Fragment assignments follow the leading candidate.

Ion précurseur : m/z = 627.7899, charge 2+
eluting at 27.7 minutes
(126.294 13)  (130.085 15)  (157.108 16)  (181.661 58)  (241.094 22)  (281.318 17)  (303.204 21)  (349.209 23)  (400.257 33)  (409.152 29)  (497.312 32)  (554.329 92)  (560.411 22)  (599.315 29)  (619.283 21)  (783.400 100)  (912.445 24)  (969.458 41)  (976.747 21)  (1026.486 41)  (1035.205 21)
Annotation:
y1-NH3: 130.085
y3: 303.204
y4: 400.257
y5: 497.312
y6: 554.329
parent-NH3^2: 619.283
y9: 783.400
y10: 912.445
y11: 969.458
y12: 1026.486
Best candidate: GGNGGEGGDGPPGVK (secure)
Mods: none
Calculated mass: 1253.5636 Da
Mass error: +1.3 ppm
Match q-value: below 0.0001
Order taken from the database: G1-N3, G7-D9, G13-K15

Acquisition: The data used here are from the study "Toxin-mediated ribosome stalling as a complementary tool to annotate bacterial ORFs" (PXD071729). The analysed material came from Mycobacterium tuberculosis H37Rv. The study uses induction of the ribosome-stalling toxin VapC4 in Mycobacterium tuberculosis to find newly synthesized proteins and help annotate open reading frames. A vapC4 expression plasmid was induced (or not) with anhydrotetracycline in a parental strain and a vapBC4 deletion strain, and nascent proteins were labelled and enriched. The digestion used trypsin. These spectra were measured on Orbitrap Eclipse.